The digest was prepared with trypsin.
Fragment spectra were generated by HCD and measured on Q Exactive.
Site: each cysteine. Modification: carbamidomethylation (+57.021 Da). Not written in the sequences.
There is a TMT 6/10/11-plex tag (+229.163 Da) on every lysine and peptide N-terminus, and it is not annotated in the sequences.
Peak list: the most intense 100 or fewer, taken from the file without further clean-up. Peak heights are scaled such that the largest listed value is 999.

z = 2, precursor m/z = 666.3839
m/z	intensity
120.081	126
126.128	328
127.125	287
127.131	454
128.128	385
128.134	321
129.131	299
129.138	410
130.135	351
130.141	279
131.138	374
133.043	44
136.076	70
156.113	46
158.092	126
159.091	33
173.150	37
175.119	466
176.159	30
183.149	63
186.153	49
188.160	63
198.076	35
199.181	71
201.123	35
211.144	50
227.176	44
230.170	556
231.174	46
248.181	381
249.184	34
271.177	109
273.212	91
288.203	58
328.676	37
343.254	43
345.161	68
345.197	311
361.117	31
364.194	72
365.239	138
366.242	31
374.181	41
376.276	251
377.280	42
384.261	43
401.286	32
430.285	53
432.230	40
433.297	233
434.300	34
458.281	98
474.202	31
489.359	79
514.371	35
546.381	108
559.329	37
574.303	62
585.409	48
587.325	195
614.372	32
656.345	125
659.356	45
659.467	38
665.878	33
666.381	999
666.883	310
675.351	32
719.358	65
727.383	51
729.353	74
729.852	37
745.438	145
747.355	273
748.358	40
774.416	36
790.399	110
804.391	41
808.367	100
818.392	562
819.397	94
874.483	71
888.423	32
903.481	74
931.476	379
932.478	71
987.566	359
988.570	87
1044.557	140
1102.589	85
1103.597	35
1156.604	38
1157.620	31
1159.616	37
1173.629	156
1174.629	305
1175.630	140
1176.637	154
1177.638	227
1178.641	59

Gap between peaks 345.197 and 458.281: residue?
The separation is 113.084, consistent with leucine or isoleucine (L/I) at residue mass 113.084.

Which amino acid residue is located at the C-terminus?
Arginine [R].

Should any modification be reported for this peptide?
No reportable modification.

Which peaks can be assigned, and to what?
reporter ion 126.128
reporter ion 127.125
reporter ion 127.131
reporter ion 128.128
reporter ion 128.134
reporter ion 129.131
reporter ion 129.138
reporter ion 130.135
reporter ion 130.141
reporter ion 131.138
imm. C(cam) 133.043
y(1)-NH3 158.092
y(1) 175.119
int(LL-CO) 199.181
int(LL) 227.176
whole tag 230.170
whole tag 13C 231.174
y(2)-NH3 271.177
y(2) 288.203
int(CAL) 345.161
b(1) 345.197
int(ECA) 361.117
y(3)-NH3 384.261
y(3) 401.286
a(2) 430.285
b(2) 458.281
int(LECA) 474.202
y(4) 514.371
a(3) 559.329
y(5) 585.409
b(3) 587.325
precursor++ 666.381
precursor++ 13C 666.883
a(4) 719.358
y(6) 745.438
b(4) 747.355
b(4) 13C 748.358
a(5) 790.399
b(5) 818.392
b(5) 13C 819.397
y(7) 874.483
a(6) 903.481
b(6) 931.476
b(6) 13C 932.478
y(8) 987.566
y(8) 13C 988.570
b(7) 1044.557

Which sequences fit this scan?
- DLECALLLR (confident)

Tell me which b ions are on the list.
b1, b2, b3, b4, b5, b6 and b7.

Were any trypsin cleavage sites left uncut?
Missed sites: 0.

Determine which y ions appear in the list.
y1, y2, y3, y4, y5, y6, y7 and y8.

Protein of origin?
Serine/threonine-protein kinase TAO2 (TAOK2, Q9UL54), residues 674 to 682.